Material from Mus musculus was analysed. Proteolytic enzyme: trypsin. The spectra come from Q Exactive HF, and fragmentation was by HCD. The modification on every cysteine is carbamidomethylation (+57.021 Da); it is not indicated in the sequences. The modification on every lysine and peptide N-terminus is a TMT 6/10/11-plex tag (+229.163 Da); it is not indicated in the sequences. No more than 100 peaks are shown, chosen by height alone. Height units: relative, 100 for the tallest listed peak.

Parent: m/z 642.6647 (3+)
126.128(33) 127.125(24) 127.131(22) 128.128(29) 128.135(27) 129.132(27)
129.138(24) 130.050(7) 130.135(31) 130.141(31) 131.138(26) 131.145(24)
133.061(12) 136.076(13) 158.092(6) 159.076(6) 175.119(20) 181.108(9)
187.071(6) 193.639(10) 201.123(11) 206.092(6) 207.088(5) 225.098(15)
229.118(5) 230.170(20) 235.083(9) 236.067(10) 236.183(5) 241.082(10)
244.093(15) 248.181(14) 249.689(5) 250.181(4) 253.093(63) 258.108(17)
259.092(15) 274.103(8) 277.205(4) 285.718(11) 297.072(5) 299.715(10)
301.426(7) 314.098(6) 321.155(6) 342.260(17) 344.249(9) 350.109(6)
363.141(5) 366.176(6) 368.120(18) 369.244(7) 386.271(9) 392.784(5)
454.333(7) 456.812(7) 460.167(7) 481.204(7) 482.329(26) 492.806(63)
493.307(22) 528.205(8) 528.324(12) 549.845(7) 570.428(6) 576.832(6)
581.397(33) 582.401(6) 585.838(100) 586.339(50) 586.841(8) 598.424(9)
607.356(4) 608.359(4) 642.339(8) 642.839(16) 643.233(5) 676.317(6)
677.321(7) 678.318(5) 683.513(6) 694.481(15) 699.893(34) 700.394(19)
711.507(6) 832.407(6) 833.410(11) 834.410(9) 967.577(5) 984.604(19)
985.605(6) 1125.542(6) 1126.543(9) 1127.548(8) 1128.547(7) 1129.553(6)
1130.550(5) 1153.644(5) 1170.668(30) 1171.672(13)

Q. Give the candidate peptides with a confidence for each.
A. RIVITGDADIDHDQE, probability 0.99

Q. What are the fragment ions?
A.
126.128,tag reporter
127.125,tag reporter
127.131,tag reporter
128.128,tag reporter
128.135,tag reporter
129.132,tag reporter
129.138,tag reporter
130.050,y1-H2O
130.135,tag reporter
130.141,tag reporter
131.138,tag reporter
131.145,tag reporter
159.076,internal-TG
187.071,internal-DA
193.639,b1++
201.123,internal-DI-CO
225.098,internal-DH-CO
229.118,internal-DI
230.170,tag ion
244.093,internal-DQ
250.181,b2++
253.093,internal-DH
258.108,y2-H2O
259.092,y2-NH3
274.103,internal-TGD
299.715,b3++
366.176,internal-IDH
368.120,internal-DHD
386.271,b1
481.204,internal-DIDH
482.329,b2-NH3
492.806,b7++
493.307,b7++ isotope
528.205,y4
528.324,b8++
570.428,a3
576.832,b9-H2O++
581.397,b3-NH3
582.401,b3-NH3 isotope
585.838,b9++
586.339,b9++ isotope
586.841,b9++ 2nd isotope
598.424,b3
683.513,a4
694.481,b4-NH3
699.893,b11++
700.394,b11++ isotope
711.507,b4
967.577,b7-NH3
984.604,b7
985.605,b7 isotope
1153.644,b9-NH3
1170.668,b9
1171.672,b9 isotope

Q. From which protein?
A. Isoform 4 of Band 4.1-like protein 3 (Epb41l3, Q9WV92-4), residues 880 to 894 (shared; other genes: 3).